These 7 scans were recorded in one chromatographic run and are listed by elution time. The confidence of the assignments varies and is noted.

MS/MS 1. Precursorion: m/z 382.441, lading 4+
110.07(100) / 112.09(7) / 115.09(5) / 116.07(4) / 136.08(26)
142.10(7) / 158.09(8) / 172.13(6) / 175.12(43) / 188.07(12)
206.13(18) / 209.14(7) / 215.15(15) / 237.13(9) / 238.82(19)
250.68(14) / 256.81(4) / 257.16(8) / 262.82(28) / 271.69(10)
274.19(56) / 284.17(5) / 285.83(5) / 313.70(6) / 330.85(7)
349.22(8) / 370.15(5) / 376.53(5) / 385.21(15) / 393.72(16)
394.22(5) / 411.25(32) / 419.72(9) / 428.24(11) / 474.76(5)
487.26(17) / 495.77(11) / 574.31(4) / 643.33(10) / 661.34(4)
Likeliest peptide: [+229.1629]-RREDS[+79.9663]YHVR 99%
PTMs: a TMT 6/10/11-plex tag on the N-terminus and phosphorylation on S5; Elemental formula: C58[13C]4H101N21[15N]O21P; Calculated mass: 1525.7354 Da; Share of listed intensity explained: 71%; Order not fixed by the main ion series: R1-R2, E3-D4
Peak identities:
* 110.07 = imm H
* 112.09 = imm R-NH3
* 136.08 = imm Y
* 158.09 = y1-NH3
* 175.12 = y1
* 206.13 = y3²⁺
* 209.14 = int(HV-CO)
* 237.13 = int(HV)
* 257.16 = y2-NH3
* 262.82 = b4³⁺
* 271.69 = b2²⁺
* 274.19 = y2
* 385.21 = b4-NH3²⁺
* 393.72 = b4²⁺
* 394.22 = y3-NH3
* 411.25 = y3
* 428.24 = b5-H3PO4²⁺
* 574.31 = y4
* 643.33 = y5-H3PO4

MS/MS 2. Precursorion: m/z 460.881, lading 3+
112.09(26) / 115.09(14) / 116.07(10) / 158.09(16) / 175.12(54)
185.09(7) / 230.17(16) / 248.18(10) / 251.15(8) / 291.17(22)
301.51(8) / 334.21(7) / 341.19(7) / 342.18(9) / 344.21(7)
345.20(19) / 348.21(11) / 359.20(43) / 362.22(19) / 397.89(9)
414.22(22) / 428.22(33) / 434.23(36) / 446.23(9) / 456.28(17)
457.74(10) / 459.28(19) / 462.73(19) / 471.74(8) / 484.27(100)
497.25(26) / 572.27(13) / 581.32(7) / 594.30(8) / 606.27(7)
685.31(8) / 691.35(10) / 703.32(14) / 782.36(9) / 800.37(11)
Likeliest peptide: [+229.1629]-DRPPC[+57.0215]S[+79.9663]PSR 99%
PTMs: a TMT 6/10/11-plex tag on the N-terminus, carbamidomethylation on C5 and phosphorylation on S6; Elemental formula: C50[13C]4H91N17[15N]O20PS; Calculated mass: 1379.6220 Da; Share of listed intensity explained: 59%; Order not fixed by the main ion series: P7-S8
Peak identities:
* 112.09 = imm R-NH3
* 158.09 = y1-NH3
* 175.12 = y1
* 185.09 = int(PS)
* 230.17 = cleaved tag
* 251.15 = b2²⁺
* 291.17 = b3-NH3²⁺
* 341.19 = y3-H2O
* 342.18 = y3-NH3
* 345.20 = b1
* 348.21 = b4²⁺
* 359.20 = y3
* 428.22 = b5²⁺
* 462.73 = b6-H3PO4²⁺
* 484.27 = b2-NH3
* 581.32 = b3-NH3
* 685.31 = y6-H3PO4
* 782.36 = y7-H3PO4

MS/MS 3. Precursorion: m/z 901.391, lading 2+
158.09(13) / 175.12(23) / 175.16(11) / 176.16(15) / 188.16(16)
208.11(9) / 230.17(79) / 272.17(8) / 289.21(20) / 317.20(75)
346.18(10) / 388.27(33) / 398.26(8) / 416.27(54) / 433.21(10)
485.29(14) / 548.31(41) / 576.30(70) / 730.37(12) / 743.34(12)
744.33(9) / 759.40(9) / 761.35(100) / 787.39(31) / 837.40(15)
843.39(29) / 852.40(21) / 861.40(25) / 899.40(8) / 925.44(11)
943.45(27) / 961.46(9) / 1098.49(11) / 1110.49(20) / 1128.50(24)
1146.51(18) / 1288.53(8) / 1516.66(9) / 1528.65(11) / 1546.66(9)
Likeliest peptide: [+229.1629]-SVC[+57.0215]PGGSS[+79.9663]PGSSSGGGR 80%; else [+229.1629]-SVC[+57.0215]PGGS[+79.9663]SPGSSSGGGR 15%
Peak identities (first sequence):
* 158.09 = y1-NH3
* 175.12 = y1
* 230.17 = cleaved tag
* 289.21 = a1
* 317.20 = b1
* 346.18 = y4
* 388.27 = a2
* 398.26 = b2-H2O
* 416.27 = b2
* 433.21 = y5
* 548.31 = a3
* 576.30 = b3
* 730.37 = b5
* 743.34 = y9-H2O
* 744.33 = y9-NH3
* 759.40 = a6
* 761.35 = y9
* 787.39 = b6
* 852.40 = prec-H3PO4²⁺
* 943.45 = b8-H3PO4
* 1128.50 = y14-H3PO4
* 1288.53 = y15-H3PO4

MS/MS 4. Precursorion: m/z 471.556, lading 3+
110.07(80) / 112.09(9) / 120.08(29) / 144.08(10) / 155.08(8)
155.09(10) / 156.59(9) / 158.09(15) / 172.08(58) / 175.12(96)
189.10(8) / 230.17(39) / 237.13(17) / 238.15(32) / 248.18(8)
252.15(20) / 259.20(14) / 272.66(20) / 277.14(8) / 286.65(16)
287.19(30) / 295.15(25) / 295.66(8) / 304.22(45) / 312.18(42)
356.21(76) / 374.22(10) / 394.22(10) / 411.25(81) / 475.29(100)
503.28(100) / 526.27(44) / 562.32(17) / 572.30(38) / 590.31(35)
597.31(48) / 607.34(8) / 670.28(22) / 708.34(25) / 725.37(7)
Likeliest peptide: [+229.1629]-GS[+79.9663]FSQADVHR 98%
PTMs: a TMT 6/10/11-plex tag on the N-terminus and phosphorylation on S2; Elemental formula: C54[13C]4H91N17[15N]O21P; Calculated mass: 1411.6448 Da; Share of listed intensity explained: 67%; Order not fixed by the main ion series: S2-S4
Peak identities:
* 110.07 = imm H
* 112.09 = imm R-NH3
* 120.08 = imm F
* 156.59 = y2²⁺
* 158.09 = y1-NH3
* 175.12 = y1
* 230.17 = cleaved tag
* 237.13 = int(VH)
* 259.20 = a1
* 287.19 = b1
* 295.15 = y2-NH3
* 312.18 = y2
* 356.21 = b2-H3PO4
* 394.22 = y3-NH3
* 411.25 = y3
* 503.28 = b3-H3PO4
* 526.27 = y4
* 590.31 = b4-H3PO4
* 597.31 = y5
* 670.28 = b4-H2O
* 708.34 = y6-NH3
* 725.37 = y6

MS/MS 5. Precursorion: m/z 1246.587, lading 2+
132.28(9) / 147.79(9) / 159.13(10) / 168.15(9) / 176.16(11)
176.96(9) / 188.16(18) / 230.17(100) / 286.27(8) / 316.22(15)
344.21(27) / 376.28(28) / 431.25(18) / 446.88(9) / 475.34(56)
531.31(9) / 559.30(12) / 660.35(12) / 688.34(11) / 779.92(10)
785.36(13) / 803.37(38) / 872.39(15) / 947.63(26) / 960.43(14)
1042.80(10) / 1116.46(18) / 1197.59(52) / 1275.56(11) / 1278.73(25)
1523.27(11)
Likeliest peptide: [+229.1629]-NSQEDS[+79.9663]EDSEDK[+229.1629]DVK[+229.1629] 99%
PTMs: a TMT 6/10/11-plex tag on the N-terminus, phosphorylation on S6, a TMT 6/10/11-plex tag on K12 and a TMT 6/10/11-plex tag on K15; Elemental formula: C90[13C]12H166N22[15N]3O44P; Calculated mass: 2491.1572 Da; Share of listed intensity explained: 79%; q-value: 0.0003; Order not fixed by the main ion series: S6-D8, S9-D11, K12-D13
Peak identities:
* 230.17 = cleaved tag
* 316.22 = a1
* 344.21 = b1
* 376.28 = y1
* 431.25 = b2
* 475.34 = y2
* 531.31 = a3
* 559.30 = b3
* 660.35 = a4
* 688.34 = b4
* 785.36 = b5-H2O
* 803.37 = b5
* 872.39 = b6-H3PO4
* 947.63 = y4
* 960.43 = b13-H3PO4²⁺
* 1116.46 = b8-H3PO4
* 1197.59 = prec-H3PO4²⁺
* 1278.73 = y7

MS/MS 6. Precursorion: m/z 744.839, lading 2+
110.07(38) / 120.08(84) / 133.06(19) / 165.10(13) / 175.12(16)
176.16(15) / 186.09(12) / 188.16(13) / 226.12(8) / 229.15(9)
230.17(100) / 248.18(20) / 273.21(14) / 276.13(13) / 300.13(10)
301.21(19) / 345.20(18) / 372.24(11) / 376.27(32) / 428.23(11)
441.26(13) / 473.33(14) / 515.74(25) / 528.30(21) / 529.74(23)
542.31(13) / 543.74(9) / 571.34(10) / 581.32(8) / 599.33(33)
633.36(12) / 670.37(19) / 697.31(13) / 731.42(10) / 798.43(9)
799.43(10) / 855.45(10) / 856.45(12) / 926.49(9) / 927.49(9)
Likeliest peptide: [+229.1629]-AAS[+79.9663]SAAQGAFQGN 90%; else [+229.1629]-AASS[+79.9663]AAQGAFQGN 5%
PTMs: a TMT 6/10/11-plex tag on the N-terminus and phosphorylation on S3; Elemental formula: C56[13C]4H95N17[15N]O24P; Calculated mass: 1487.6609 Da; Share of listed intensity explained: 54%; Order not fixed by the main ion series: S3-A5, A6-G12
Peak identities (first sequence):
* 120.08 = imm F
* 133.06 = y1
* 230.17 = cleaved tag
* 273.21 = a1
* 276.13 = int(GAF)
* 300.13 = y3-H2O
* 301.21 = b1
* 372.24 = b2
* 441.26 = b3-H3PO4
* 528.30 = b4-H3PO4
* 599.33 = b5-H3PO4
* 670.37 = b6-H3PO4
* 697.31 = b5
* 798.43 = b7-H3PO4
* 855.45 = b8-H3PO4
* 926.49 = b9-H3PO4
* 927.49 = b9-H3PO4+i

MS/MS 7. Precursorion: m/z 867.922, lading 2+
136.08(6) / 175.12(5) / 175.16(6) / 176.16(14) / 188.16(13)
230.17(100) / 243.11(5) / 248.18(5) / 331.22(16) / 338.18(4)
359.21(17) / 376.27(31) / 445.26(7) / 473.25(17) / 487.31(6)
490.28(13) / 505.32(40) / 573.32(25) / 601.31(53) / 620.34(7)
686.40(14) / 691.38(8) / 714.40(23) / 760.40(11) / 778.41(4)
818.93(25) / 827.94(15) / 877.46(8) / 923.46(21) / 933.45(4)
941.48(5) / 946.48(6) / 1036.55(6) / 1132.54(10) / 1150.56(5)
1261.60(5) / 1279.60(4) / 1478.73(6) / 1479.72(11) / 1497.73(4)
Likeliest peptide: [+229.1629]-ENQIYS[+79.9663]ADEK[+229.1629] 99%
PTMs: a TMT 6/10/11-plex tag on the N-terminus, phosphorylation on S6 and a TMT 6/10/11-plex tag on K10; Elemental formula: C66[13C]8H118N15[15N]2O28P; Calculated mass: 1733.8279 Da; Share of listed intensity explained: 79%; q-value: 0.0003; Order not fixed by the main ion series: none
Peak identities:
* 136.08 = imm Y
* 230.17 = cleaved tag
* 243.11 = int(NQ)
* 331.22 = a1
* 359.21 = b1
* 376.27 = y1
* 445.26 = a2
* 473.25 = b2
* 487.31 = y2-H2O
* 505.32 = y2
* 573.32 = a3
* 601.31 = b3
* 620.34 = y3
* 686.40 = a4
* 691.38 = y4
* 714.40 = b4
* 760.40 = y5-H3PO4
* 818.93 = prec-H3PO4²⁺
* 877.46 = b5
* 923.46 = y6-H3PO4
* 946.48 = b6-H3PO4
* 1036.55 = y7-H3PO4
* 1132.54 = b8-H3PO4

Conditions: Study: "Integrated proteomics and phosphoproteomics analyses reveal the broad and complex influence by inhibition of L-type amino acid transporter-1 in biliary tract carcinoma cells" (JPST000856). The sample analysed here came from Homo sapiens. Conditions of this sample: strain: KKU-213; material: biliary tract cancer cells; extract: IMAC phosphopeptide enrichment. Peptides were generated by digestion with trypsin. The instrument used was Q Exactive.